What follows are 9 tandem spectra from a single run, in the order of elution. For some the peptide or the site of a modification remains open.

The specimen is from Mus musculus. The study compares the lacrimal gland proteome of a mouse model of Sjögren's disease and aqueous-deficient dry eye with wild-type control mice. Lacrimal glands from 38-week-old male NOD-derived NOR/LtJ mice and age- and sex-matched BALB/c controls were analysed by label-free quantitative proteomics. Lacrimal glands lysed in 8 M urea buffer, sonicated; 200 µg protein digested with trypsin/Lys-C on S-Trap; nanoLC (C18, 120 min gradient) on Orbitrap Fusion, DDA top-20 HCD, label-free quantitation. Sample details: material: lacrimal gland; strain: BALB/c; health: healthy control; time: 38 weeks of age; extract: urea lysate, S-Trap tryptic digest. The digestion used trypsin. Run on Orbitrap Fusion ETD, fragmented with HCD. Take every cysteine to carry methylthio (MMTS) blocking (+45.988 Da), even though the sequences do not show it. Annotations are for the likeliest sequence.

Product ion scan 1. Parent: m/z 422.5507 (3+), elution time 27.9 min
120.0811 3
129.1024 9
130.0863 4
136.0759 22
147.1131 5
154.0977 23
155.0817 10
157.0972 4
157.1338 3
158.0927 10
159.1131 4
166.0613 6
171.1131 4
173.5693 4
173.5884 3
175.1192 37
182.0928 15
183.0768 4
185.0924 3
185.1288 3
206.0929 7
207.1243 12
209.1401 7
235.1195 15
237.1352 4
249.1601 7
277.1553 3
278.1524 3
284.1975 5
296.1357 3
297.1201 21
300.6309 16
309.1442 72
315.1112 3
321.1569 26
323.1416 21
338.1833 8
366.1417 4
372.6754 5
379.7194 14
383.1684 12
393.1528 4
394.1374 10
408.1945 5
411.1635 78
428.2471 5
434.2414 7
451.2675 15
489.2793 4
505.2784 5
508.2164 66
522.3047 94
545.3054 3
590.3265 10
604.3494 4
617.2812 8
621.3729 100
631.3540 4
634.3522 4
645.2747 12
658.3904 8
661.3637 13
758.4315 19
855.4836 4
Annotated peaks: 621.3729: y5+, 522.3047: y4+, 411.1635: b4+, 508.2164: b5+, 175.1192: y1+, 321.1569: y2-NH3+, 136.0759: Y immonium, 323.1416: b6++, 297.1201: b3+, 758.4315: y6+, 235.1195: int PH, 451.2675: y3+, 182.0928: b2-H2O+, 379.7194: y6++, 645.2747: b6+, 383.1684: a4+, 207.1243: int PH-CO, 158.0927: y1-NH3+, 394.1374: b4-NH3+, 617.2812: a6+, 338.1833: y2+, 209.1401: int HV-CO, 249.1601: int LY-CO, 434.2414: y3-NH3+, 428.2471: y7++, 408.1945: b8++, 505.2784: y4-NH3+, 372.6754: b7++, 284.1975: int VAL, 183.0768: b2-NH3+, 855.4836: y7+, 237.1352: int HV, 171.1131: int VA, 393.1528: b4-H2O+, 604.3494: y5-NH3+, 157.1338: int AL-CO, 185.1288: int AL, 277.1553: int LY
Candidate: QAD[-18.0106]NPHVALYR
Match confidence: 90%
Matched intensity: 75% | Residues whose order the peaks leave open: Q1-D3

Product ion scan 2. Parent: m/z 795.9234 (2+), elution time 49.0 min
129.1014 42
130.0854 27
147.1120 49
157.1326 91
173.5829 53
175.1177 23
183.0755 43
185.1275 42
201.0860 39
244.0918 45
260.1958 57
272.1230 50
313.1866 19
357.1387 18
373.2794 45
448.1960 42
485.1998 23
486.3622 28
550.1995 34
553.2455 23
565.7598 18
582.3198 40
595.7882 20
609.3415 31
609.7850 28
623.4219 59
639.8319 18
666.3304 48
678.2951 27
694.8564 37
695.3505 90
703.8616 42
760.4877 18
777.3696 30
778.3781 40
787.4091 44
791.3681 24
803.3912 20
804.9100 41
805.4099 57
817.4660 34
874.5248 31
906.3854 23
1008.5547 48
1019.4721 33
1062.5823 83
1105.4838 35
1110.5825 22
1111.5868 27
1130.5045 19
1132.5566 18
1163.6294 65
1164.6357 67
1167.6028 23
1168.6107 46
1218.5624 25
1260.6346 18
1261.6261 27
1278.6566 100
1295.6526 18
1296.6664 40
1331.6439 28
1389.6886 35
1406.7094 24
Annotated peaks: 1278.6566: y11+, 157.1326: a2+, 695.3505: y12-NH3++, 1062.5823: y9+, 1164.6357: y10+ iso1, 1163.6294: y10+, 623.4219: y5+, 260.1958: y2+, 147.1120: y1+, 666.3304: b12++, 244.0918: int QD, 373.2794: y3+, 787.4091: prec-NH3++, 185.1275: b2+, 129.1014: y1-H2O+, 703.8616: y12++, 582.3198: y10++, 694.8564: y12-H2O++, 1105.4838: b10+, 1389.6886: y12-NH3+, 874.5248: y7+, 1331.6439: b12+, 486.3622: y4+, 609.7850: b11++, 130.0854: y1-NH3+, 1261.6261: y11-NH3+, 1218.5624: b11+, 1406.7094: y12+, 553.2455: b10++, 313.1866: b3+, 639.8319: y11++
Candidate: ALQDTGMNHHLLLK
Match confidence: 99%
Matched intensity: 58% | Residues whose order the peaks leave open: A1-L2, G6-M7, N8-H9

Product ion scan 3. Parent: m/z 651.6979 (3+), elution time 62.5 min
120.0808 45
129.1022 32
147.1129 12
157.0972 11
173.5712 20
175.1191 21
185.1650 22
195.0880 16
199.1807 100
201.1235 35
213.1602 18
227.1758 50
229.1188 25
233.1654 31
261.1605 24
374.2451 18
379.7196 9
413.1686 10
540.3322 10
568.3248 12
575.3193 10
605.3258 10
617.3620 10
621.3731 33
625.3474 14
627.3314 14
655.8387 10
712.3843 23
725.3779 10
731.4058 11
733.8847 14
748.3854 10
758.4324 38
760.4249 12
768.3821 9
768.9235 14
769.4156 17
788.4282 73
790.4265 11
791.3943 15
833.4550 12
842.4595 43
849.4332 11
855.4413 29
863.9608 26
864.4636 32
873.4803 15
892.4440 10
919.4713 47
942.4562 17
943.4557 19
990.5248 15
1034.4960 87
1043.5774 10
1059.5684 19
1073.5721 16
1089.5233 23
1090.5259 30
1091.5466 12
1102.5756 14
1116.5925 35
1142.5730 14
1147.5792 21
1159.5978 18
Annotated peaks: nothing assigned
Candidate: no peptide assigned

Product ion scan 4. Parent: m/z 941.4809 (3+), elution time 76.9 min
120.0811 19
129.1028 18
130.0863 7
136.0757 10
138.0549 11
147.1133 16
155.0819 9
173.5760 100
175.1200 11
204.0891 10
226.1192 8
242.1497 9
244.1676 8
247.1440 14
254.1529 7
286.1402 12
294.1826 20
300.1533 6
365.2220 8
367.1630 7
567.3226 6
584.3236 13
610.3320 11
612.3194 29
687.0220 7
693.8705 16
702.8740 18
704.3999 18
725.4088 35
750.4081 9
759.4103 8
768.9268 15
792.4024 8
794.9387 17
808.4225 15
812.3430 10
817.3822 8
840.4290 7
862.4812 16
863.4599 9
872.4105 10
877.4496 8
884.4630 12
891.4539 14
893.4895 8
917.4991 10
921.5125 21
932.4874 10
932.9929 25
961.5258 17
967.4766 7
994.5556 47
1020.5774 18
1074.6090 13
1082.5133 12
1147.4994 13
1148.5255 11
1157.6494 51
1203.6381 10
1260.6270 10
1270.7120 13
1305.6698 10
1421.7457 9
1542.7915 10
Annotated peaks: 1157.6494: y10+, 932.9929: y16-NH3++, 921.5125: y8+, 294.1826: y2+, 120.0811: F immonium, 1020.5774: y9+, 129.1028: y1-H2O+, 704.3999: y12++, 147.1133: y1+, 808.4225: y7+, 768.9268: y13++, 1270.7120: y11+, 365.2220: y3+, 130.0863: y1-NH3+
Candidate: IEEHGSMRVFVEHIHVLENSLAFK isolated at M+1
Match confidence: 90%
Matched intensity: 28% | Residues whose order the peaks leave open: I1-V11, E18-L21

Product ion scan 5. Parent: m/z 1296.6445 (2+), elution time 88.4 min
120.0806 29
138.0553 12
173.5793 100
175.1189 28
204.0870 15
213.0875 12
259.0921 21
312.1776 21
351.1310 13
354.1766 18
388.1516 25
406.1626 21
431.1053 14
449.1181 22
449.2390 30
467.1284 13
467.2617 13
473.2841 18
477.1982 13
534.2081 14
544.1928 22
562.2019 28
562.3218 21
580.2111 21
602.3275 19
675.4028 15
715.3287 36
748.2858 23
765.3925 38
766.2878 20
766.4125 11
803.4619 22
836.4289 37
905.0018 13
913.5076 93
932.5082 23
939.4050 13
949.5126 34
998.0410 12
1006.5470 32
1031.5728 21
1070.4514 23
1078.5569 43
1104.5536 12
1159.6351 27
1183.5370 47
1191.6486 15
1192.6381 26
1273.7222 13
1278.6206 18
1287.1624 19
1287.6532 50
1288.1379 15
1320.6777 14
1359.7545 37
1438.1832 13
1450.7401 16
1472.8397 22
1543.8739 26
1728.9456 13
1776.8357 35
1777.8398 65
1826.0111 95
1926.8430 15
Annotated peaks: 1826.0111: y16+, 913.5076: y16++, 1287.6532: prec-NH3++, 1359.7545: y11+, 1006.5470: y17++, 449.2390: y3+, 562.2019: b5-H2O+, 175.1189: y1+, 1159.6351: y9+, 1543.8739: y13+, 748.2858: b6-H2O+, 932.5082: y7+, 803.4619: y6+, 449.1181: b4-H2O+, 1472.8397: y12+, 1031.5728: y8+, 580.2111: b5+, 562.3218: y4+, 312.1776: y2+, 766.2878: b6+, 1287.1624: prec-H2O++, 354.1766: int PGQA, 675.4028: y5+, 467.2617: int PGQAL, 1728.9456: y15+, 905.0018: y16-NH3++, 467.1284: b4+, 998.0410: y17-NH3++, 213.0875: b2-H2O+
Candidate: ETCSLWPGQALSLQVEQLLHHR isolated at M+1
Match confidence: 99%
Matched intensity: 47% | Residues whose order the peaks leave open: E1-S4, G8-Q9, S12-L13

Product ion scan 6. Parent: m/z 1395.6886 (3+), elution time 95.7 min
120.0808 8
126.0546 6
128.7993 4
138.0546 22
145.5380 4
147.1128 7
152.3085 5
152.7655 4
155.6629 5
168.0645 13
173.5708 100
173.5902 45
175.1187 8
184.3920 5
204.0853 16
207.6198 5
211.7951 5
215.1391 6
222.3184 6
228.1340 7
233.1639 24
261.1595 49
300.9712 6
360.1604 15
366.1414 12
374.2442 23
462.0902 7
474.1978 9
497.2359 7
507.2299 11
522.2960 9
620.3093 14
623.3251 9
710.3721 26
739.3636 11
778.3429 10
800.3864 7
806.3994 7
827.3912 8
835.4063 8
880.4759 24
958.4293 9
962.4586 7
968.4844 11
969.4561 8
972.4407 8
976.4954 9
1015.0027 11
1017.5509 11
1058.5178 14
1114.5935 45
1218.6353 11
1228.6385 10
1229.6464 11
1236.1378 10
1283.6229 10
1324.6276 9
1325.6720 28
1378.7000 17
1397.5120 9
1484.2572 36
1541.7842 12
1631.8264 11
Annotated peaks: 261.1595: b2+, 1114.5935: y10+, 1484.2572: y28++, 710.3721: y6+, 880.4759: y8+, 233.1639: a2+, 374.2442: b3+, 360.1604: int LMD, 1058.5178: y20++, 620.3093: b5+, 1229.6464: y11+ iso1, 1017.5509: y9+, 1015.0027: y19++, 507.2299: int FLMD, 1236.1378: y23++, 1228.6385: y11+, 976.4954: b8+, 522.2960: y4+, 120.0808: F immonium, 835.4063: y15-NH3++, 147.1128: y1+, 228.1340: int GGL, 497.2359: int PEAQA
Candidate: IFLMDLNEQNPEAQALEISGGLDQ[+0.9840]ESLNPHGISTFIDK
Match confidence: 55%
Alternative assignments: IFLMDLNEQNPEAQALEISGGLDQESLN[+0.9840]PHGISTFIDK [15%]; IFLMDLNEQNPEAQALEISGGLDQESLNPHGISTFIDK isolated at M+1 [10%]; another sequence or form [20%]

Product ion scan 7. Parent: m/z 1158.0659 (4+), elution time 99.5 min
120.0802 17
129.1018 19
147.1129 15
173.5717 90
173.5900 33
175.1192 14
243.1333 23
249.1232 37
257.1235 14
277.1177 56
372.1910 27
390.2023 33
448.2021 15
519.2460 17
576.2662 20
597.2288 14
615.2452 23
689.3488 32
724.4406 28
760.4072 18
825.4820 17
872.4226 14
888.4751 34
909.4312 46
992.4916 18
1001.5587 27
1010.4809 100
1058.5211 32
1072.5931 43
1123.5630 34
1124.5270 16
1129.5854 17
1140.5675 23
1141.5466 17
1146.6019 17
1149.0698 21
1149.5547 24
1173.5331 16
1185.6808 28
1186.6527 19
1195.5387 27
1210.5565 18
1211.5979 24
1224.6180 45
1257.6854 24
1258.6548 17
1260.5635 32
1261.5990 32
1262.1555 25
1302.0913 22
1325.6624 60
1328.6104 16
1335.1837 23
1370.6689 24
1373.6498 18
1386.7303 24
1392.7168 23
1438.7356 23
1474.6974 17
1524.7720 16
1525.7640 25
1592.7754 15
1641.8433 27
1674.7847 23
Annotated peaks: 277.1177: b2+, 1072.5931: y9+, 249.1232: a2+, 888.4751: y7+, 390.2023: b3+, 1185.6808: y10+, 372.1910: b3-H2O+, 1001.5587: y8+, 1370.6689: y34+++, 1335.1837: y22++, 129.1018: y1-H2O+, 760.4072: y6+, 519.2460: b4+, 120.0802: F immonium, 1146.6019: y19++, 147.1129: y1+
Candidate: EFLEPDSWETLDQQQLFTEDELKEYESIIAIQENELKK isolated at M+1
Match confidence: 90%
Matched intensity: 25% | Residues whose order the peaks leave open: E1-F2, P5-L16, F17-E19, D20-I28, E33-K37

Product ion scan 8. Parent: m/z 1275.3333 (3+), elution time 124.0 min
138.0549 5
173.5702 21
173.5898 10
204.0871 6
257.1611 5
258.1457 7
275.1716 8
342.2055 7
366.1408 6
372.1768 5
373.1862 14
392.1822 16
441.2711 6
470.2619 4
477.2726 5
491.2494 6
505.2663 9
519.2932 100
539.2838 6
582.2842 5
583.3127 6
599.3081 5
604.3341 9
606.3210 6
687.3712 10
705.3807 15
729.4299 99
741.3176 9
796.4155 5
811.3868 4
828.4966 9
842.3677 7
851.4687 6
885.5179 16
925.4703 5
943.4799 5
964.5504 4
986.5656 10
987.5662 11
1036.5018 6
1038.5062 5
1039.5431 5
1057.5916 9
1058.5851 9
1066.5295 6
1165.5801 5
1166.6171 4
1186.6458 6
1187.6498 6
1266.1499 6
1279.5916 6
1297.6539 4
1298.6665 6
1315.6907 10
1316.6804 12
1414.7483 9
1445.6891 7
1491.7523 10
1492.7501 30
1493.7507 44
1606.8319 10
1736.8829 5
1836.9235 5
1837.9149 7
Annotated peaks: 519.2932: y4+, 729.4299: y6+, 392.1822: b3+, 885.5179: y8+, 705.3807: b6+, 373.1862: int PFQ, 987.5662: y9+ iso1, 1315.6907: y12+, 986.5656: y9+, 687.3712: b6-H2O+, 1414.7483: y13+, 604.3341: b5+, 505.2663: b4+, 828.4966: y7+, 275.1716: y2+, 1445.6891: b13+, 258.1457: y2-NH3+, 539.2838: int PVVQD, 1187.6498: y11+ iso1, 1298.6665: y12-NH3+, 1186.6458: y11+, 441.2711: int DLLV, 257.1611: y2-H2O+, 477.2726: a4+, 470.2619: int QLVE
Candidate: YDLLVTPQQGNSEPVVQDLAQLVEEATGVPLPFQK isolated at M+1
Match confidence: 90%
Matched intensity: 56% | Residues whose order the peaks leave open: Y1-L3, P7-E13, P14-L22, E25-A26, P30-L31, P32-F33, Q34-K35

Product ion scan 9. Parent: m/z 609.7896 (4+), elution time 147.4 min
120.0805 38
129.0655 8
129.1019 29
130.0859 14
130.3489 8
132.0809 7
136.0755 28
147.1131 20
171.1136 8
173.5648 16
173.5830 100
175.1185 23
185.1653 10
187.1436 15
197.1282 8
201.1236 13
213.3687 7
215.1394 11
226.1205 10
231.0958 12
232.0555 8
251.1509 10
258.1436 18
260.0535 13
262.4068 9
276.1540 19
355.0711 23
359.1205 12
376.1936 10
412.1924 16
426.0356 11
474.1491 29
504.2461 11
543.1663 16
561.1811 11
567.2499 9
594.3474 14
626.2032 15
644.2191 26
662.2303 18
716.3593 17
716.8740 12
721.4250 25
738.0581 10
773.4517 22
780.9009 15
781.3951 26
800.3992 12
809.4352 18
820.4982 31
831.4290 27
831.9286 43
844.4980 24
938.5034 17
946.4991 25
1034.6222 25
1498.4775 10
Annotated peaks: 831.9286: y14++ iso1, 120.0805: F immonium, 474.1491: b4+, 129.1019: y1-H2O+, 831.4290: y14++, 644.2191: b6-H2O+, 946.4991: y8+, 147.1131: y1+, 276.1540: y2+, 662.2303: b6+, 258.1436: y2-H2O+, 809.4352: y7+, 938.5034: y16++, 543.1663: b5-H2O+, 780.9009: y13++, 130.0859: y1-NH3+, 594.3474: y10++, 260.0535: b2-H2O+, 359.1205: b3-H2O+, 561.1811: b5+
Candidate: QCVD[-18.0106]STLTEEDKIHATTFIEK
Match confidence: 40%
Alternative assignments: QCVDS[-18.0106]TLTEEDKIHATTFIEK [30%]; QCVDST[-18.0106]LTEEDKIHATTFIEK [15%]; another sequence or form [15%]
Too few site-determining ions to place the modification firmly.